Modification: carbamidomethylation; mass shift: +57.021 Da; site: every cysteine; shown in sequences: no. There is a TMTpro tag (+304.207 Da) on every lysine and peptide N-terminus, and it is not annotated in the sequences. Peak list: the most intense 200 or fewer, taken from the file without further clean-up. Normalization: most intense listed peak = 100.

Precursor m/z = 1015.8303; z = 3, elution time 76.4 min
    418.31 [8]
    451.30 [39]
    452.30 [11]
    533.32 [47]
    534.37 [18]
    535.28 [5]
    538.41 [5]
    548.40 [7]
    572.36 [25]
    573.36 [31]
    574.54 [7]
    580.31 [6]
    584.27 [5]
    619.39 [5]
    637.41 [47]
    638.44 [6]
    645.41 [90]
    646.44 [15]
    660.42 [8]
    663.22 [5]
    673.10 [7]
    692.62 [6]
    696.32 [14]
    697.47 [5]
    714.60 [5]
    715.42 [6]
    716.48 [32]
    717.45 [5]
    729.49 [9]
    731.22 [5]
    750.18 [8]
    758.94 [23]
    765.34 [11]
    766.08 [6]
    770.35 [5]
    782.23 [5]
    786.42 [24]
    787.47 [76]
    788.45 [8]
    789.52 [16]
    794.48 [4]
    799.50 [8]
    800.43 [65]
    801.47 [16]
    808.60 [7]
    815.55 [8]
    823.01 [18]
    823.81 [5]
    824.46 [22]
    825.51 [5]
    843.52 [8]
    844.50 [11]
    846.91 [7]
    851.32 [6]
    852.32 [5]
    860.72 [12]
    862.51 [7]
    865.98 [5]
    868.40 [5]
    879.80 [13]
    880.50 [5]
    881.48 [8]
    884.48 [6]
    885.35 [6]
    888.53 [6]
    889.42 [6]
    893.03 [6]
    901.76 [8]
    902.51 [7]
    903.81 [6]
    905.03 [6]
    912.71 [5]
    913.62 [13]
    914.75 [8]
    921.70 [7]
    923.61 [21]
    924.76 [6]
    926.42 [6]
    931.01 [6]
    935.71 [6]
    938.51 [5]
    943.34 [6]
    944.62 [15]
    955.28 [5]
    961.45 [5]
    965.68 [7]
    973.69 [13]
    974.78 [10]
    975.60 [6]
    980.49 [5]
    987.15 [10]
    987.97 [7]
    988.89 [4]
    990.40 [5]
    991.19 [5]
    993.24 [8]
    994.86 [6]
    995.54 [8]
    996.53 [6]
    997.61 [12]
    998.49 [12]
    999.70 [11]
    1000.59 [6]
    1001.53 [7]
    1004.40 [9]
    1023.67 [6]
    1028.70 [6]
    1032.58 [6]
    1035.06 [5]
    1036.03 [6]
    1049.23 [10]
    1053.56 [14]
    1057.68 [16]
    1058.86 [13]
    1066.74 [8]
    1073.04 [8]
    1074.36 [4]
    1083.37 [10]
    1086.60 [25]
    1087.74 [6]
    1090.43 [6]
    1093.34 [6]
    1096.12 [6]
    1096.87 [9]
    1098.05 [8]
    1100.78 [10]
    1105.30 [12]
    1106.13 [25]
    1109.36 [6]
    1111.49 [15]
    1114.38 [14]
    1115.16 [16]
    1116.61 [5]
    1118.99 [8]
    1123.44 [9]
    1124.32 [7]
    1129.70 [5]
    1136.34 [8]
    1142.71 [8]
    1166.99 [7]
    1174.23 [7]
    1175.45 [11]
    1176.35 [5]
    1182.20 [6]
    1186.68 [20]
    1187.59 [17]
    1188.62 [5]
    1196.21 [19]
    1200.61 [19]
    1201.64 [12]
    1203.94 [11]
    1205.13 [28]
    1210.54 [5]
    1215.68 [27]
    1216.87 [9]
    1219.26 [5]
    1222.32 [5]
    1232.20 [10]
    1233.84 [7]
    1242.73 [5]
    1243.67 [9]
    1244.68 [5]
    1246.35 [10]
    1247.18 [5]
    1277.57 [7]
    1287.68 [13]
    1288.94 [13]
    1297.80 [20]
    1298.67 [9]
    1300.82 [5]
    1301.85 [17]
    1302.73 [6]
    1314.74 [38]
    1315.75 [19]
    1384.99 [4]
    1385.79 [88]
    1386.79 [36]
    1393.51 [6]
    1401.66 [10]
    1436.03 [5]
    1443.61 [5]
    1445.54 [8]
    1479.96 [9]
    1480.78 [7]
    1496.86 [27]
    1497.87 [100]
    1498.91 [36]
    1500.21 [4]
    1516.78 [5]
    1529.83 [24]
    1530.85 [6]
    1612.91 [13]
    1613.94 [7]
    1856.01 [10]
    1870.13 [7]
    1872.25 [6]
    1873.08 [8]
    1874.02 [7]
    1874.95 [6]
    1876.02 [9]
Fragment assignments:
m/z 451.30: y1
m/z 580.31: y2
m/z 637.41: y3
m/z 800.43: y4
m/z 913.62: y5
m/z 1129.70: y7
m/z 1186.68: y8
m/z 1243.67: y9
m/z 1516.78: y12
m/z 758.94: y12(2+)
m/z 879.80: y14(2+)
m/z 923.61: y15(2+)
m/z 1111.49: y19(2+)
m/z 1175.45: y20(2+)
m/z 1232.20: y21(2+)
m/z 1297.80: y22(2+)
m/z 696.32: b3
m/z 824.46: b4
m/z 881.48: b5
m/z 938.51: b6
m/z 1053.56: b7
m/z 1200.61: b8
m/z 1287.68: b9
m/z 1529.83: b11
m/z 765.34: b11(2+)
m/z 1123.44: b19(2+)
m/z 1205.13: b20(2+)
m/z 619.39: y3-18
m/z 1196.21: b20-18(2+)
m/z 823.01: y13(2+) or b12(2+)
m/z 1401.66: b10 or y11
m/z 638.44: y3 13C
m/z 697.47: b3 13C
m/z 801.47: y4 13C
m/z 825.51: b4 13C
m/z 914.75: y5 13C
m/z 1187.59: y8 13C
m/z 1201.64: b8 13C
m/z 1244.68: y9 13C
m/z 1530.85: b11 13C
ID: FMIQGGDFSNQN[+0.9840]GTGGESIYGEK
Est. probability: 90%
Not ruled out: n/a
Formula: C120[13C]14H203N29[15N]4O45S
Calculated mass: 3044.4683 Da
Cleavages seen: 18 of 22
Order not shown by the fragments: N10-Q11, N12-T14, E17-S18

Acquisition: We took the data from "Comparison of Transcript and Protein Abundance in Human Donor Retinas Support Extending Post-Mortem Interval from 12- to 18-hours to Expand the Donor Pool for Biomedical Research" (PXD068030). Organism: Homo sapiens. Sample conditions: material: retina (macular punch inferior to fovea); mixed in multiplex: post-mortem interval 12 h and 18 h, 7 donors; fraction: high pH fraction 27% acetonitrile. Proteins were subjected to digestion with trypsin. The instrument in this experiment was Orbitrap Eclipse; ions were fragmented by CID. Expect fragment mass errors of up to 0.5 m/z.